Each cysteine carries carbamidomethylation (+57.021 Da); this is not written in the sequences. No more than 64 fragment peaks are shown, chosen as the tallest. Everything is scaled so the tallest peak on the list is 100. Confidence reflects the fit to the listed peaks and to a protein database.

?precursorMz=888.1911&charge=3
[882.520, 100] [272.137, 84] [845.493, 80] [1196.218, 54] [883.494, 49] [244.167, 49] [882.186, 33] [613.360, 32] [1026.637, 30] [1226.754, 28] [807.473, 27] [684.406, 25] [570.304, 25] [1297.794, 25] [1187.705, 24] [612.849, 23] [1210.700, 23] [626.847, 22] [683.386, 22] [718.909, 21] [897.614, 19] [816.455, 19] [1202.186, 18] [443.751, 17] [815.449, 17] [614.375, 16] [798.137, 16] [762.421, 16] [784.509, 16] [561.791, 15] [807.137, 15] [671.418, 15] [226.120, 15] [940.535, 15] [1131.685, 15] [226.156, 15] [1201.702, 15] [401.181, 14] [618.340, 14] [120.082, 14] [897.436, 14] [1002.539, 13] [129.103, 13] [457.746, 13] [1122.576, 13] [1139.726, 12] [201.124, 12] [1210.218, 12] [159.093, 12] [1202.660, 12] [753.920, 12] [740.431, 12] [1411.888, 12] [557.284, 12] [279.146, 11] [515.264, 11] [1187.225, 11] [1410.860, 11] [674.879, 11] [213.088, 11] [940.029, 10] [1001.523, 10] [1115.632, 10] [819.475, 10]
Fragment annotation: immonium F at 120.082 | y1-H2O at 129.103 | internal-SI at 201.124 | internal-PQ at 226.120 | y2-H2O at 226.156 | y2 at 244.167 | b2 at 272.137 | b4++ at 279.146 | b3 at 401.181 | b7++ at 457.746 | b4 at 557.284 | b9-NH3++ at 561.791 | b9++ at 570.304 | b10-NH3++ at 618.340 | b10++ at 626.847 | y6 at 671.418 | b11-NH3++ at 674.879 | b11++ at 683.386 | b12++ at 718.909 | b13-NH3++ at 753.920 | b13++ at 762.421 | y7 at 784.509 | p-H2O+++ at 882.186 | p-NH3+++ at 882.520 | b15++ at 883.494 | b16++ at 940.029 | b16++ 13C at 940.535 | y9 at 1026.637 | b9-NH3 at 1122.576 | y20++ at 1131.685 | y10 at 1139.726 | y21-H2O++ at 1187.225 | y21-NH3++ at 1187.705 | y21++ at 1196.218 | b21-NH3++ at 1201.702 | b21++ at 1210.218 | y11 at 1226.754 | y12 at 1297.794 | y13 at 1410.860
Likeliest peptide: RDERPLFPQILASIELLARSLPK 99%
Mods: none
Calculated mass: 2661.5330 Da
Backbone bonds with an ion: 14 of 22
From protein: Serine/threonine-protein kinase B-raf (BRAF, P15056)
Species: Homo sapiens
Observed mass: 2661.551 Da
Order not fixed by the main ion series: R1-D2, P5-F7, P8-Q9, A18-L21, P22-K23

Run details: Biological source: Homo sapiens. Peptides were produced with trypsin as the protease. These are HCD spectra.